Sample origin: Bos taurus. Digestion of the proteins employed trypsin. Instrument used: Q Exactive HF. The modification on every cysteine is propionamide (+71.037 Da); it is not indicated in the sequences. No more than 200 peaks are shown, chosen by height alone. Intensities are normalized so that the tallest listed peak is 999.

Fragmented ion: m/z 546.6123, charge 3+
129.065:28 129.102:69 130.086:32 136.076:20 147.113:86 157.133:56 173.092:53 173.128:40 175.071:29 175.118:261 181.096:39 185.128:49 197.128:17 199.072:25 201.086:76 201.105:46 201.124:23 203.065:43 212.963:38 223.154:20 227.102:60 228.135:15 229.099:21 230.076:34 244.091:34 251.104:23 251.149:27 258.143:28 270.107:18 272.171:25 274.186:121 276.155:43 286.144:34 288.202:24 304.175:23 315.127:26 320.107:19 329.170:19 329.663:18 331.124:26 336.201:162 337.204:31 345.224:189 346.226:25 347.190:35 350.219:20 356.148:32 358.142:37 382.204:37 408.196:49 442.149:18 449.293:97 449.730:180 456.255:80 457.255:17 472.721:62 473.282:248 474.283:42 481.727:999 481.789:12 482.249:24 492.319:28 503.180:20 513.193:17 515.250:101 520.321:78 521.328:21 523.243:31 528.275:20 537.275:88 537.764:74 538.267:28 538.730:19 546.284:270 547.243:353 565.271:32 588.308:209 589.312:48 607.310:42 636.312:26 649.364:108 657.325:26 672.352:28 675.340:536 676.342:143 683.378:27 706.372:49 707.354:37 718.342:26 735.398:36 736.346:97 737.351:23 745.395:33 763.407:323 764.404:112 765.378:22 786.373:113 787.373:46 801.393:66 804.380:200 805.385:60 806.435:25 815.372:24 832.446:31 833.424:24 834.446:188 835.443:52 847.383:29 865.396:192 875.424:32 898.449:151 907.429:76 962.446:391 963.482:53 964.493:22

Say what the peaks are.
m/z 175.118: y1+ +R
m/z 274.186: y2+ +V
m/z 345.224: y3+ +A
m/z 473.282: y4+ +Q
m/z 588.308: y5+ +D
m/z 675.340: y6+ +S
m/z 804.380: y7+ +E
m/z 875.424: y8+ +A
m/z 336.201: b3+ +VVH
m/z 520.321: b5+ +LA
m/z 649.364: b6+ +E
m/z 763.407: b8+ +GG
m/z 382.204: b8++
m/z 834.446: b9+ +A
m/z 963.482: b10+ +E
m/z 482.249: b10++
m/z 456.255: y4-NH3+
m/z 286.144: y5-NH3++
m/z 657.325: y6-H2O+
m/z 329.170: y6-H2O++
m/z 329.663: y6-NH3++
m/z 786.373: y7-H2O+
m/z 745.395: b8-H2O+
m/z 129.065: internal GA
m/z 157.133: internal LA-CO
m/z 173.092: internal AE-CO
m/z 175.071: internal SD-CO
m/z 185.128: internal LA
m/z 201.086: internal AE
m/z 203.065: internal SD
m/z 223.154: internal HL-CO
m/z 244.091: internal DQ
m/z 251.149: internal HL
m/z 315.127: internal DQA
m/z 331.124: internal SDQ
m/z 350.219: internal VHL
m/z 337.204: b3+ isotope
m/z 346.226: y3+ isotope
m/z 457.255: y4-NH3+ isotope
m/z 474.283: y4+ isotope
m/z 521.328: b5+ isotope
m/z 589.312: y5+ isotope
m/z 676.342: y6+ isotope
m/z 764.404: b8+ isotope
m/z 787.373: y7-H2O+ isotope
m/z 805.385: y7+ isotope
m/z 835.443: b9+ isotope
m/z 964.493: b10+ isotope

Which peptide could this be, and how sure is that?
VVHLAEGGAESDQAVR
Est. probability: 99%
Other contenders: nothing close
Likely also present: MPEEM(ox)LAEK, charge 2, m/z 547.25; its peaks: y1+ 147.113, b2+ 229.099, y2+ 276.155, y3+ 347.190, b3+ 358.142, y5+ 607.310, y7+ 865.396, y8+ 962.446